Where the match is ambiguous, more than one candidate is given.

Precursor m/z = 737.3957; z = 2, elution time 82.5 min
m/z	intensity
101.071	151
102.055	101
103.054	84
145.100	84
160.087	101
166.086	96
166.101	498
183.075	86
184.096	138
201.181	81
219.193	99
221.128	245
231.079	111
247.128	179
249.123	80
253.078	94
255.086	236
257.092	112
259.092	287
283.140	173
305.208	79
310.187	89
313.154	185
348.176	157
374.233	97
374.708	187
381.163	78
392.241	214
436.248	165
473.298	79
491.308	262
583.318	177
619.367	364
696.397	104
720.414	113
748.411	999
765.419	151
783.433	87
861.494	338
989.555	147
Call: [iTRAQ8plex]-SVQEIQATFF
Conf.: 0.99
Not ruled out: none found
Molecular formula: C61[13C]7H104N15[15N]O20
Precursor error: -3.4 ppm
Matched intensity: 44%
Cleavages seen: 8 of 9
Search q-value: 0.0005
Neutral mass: 1472.777 Da
Termini: one end was not made by the enzyme
Fragment matches: 748.411 -> b4; 619.367 -> b3; 861.494 -> b5; 491.308 -> b2; 392.241 -> b1; 313.154 -> y2; 101.071 -> Q immonium; 989.555 -> b6; 720.414 -> a4; 102.055 -> E immonium; 166.086 -> y1; 473.298 -> b2-18; 305.208 -> tag ion

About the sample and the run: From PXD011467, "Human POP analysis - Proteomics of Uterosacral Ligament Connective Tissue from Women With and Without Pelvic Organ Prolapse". Source species: Homo sapiens. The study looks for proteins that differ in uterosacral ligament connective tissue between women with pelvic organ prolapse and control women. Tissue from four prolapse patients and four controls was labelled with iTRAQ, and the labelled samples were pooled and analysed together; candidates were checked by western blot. The sample: material: uterosacral ligament connective tissue. The peptides come from proteins digested with trypsin. Instrument of acquisition: Q Exactive.